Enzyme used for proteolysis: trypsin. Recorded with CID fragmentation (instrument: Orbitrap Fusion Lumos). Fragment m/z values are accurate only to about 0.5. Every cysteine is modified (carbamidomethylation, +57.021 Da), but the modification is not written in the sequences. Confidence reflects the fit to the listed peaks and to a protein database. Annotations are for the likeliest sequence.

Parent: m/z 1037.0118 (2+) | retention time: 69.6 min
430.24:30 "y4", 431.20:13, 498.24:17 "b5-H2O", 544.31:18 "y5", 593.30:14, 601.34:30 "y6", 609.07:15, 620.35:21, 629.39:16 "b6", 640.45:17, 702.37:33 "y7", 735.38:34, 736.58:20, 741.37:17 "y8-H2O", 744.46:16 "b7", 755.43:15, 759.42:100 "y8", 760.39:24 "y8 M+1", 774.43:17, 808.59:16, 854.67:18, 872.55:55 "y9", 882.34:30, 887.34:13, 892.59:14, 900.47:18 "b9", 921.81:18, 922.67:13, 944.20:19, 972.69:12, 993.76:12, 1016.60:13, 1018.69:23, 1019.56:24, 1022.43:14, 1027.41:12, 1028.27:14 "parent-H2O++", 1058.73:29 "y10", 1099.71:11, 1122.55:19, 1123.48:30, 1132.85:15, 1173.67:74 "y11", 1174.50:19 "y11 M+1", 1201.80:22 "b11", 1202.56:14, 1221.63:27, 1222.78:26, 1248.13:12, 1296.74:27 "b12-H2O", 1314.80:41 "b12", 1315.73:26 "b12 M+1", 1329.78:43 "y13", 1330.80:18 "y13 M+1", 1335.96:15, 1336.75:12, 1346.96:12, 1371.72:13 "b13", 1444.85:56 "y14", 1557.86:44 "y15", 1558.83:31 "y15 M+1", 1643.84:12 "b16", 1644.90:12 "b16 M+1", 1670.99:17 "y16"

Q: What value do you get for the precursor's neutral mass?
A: It comes to 2072.009 Da, via (m/z − 1.00728) × 2.

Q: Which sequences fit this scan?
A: TETAILDGVDWLGTGNPADK, very strong, 99%